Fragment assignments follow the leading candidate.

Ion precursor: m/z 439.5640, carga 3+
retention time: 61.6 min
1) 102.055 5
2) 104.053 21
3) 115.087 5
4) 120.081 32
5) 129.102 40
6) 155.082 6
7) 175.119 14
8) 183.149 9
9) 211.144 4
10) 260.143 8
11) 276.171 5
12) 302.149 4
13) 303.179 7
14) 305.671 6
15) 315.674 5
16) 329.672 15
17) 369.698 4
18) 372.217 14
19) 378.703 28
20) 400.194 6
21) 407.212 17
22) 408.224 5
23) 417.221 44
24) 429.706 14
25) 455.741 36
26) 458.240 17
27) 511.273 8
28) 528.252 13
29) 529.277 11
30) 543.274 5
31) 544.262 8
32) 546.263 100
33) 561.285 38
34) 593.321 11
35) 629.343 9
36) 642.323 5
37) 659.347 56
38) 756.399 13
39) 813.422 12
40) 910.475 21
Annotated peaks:
y1 +R 175.119
y2 +Q 303.179
y3 +N 417.221
y4 +E 546.263
y5 +L 659.347
y6 +P 756.399
y6 2+ 378.703
y7 +G 813.422
y8 +P 910.475
y8 2+ 455.741
y9 2+ +F 529.277
y10 2+ +K 593.321
b2 +MK 260.143
b3 +F 407.212
b5 +PG 561.285
b6 2+ +P 329.672
y3-NH3 400.194
y4-H2O 528.252
y5-NH3 642.323
y6-H2O 2+ 369.698
b5-H2O 543.274
b5-NH3 544.262
internal PG 155.082
internal PL-CO 183.149
internal PL 211.144
internal KF 276.171
internal FPG 302.149
imm(E) 102.055
imm(M) 104.053
imm(F) 120.081
Possible peptides: {"MKFPGPLENQR": "firm"}
Mods: none; Elemental formula: C58H93N17O16S; Calculated monoisotopic mass: 1315.6707 Da; Matched intensity: 82%; Bond coverage: 10 of 10; Protein match: Cyclin-I (CCNI, Q14094); Residues: 1-11; Organism: Homo sapiens

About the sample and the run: Sampled organism(s): Homo sapiens. Proteins were proteolysed with trypsin. Fragmentation: HCD.